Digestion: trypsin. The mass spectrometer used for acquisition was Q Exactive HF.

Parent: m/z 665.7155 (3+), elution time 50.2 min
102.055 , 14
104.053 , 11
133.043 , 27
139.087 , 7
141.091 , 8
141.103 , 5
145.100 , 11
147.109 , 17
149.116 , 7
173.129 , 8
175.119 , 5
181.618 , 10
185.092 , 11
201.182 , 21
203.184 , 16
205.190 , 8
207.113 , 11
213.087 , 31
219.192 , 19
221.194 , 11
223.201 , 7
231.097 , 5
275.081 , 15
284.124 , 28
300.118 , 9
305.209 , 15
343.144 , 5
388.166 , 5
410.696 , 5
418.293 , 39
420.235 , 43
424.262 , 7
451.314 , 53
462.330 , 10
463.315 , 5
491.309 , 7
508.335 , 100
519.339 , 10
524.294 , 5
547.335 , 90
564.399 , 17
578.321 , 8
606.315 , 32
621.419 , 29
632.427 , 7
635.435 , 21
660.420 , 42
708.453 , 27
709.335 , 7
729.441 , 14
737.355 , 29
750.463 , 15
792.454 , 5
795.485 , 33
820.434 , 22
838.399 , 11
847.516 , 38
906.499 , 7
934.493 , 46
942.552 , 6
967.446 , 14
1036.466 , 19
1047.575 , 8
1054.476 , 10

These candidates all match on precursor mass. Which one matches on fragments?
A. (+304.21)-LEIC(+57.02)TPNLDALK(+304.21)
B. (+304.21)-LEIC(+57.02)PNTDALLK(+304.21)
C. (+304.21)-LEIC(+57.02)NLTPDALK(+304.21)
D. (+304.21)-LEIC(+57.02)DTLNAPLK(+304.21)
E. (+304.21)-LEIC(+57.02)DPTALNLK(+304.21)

C fits best.

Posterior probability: 0.99
Peak identities:
- b2, 547.34
- y1, 451.31
- b5, 934.49
- b3, 660.42
- b1, 418.29
- y5, 847.52
- PDA internal, 284.12
- imm. C(cam), 133.04
- y3, 635.44
- y2, 564.40
- y4, 750.46
- tag ion, 305.21
- imm. E, 102.06
- a2, 519.34
- b6, 1047.58
- a5, 906.50
- y5++, 424.26
- a3, 632.43
- IC(+57.02)N internal, 388.17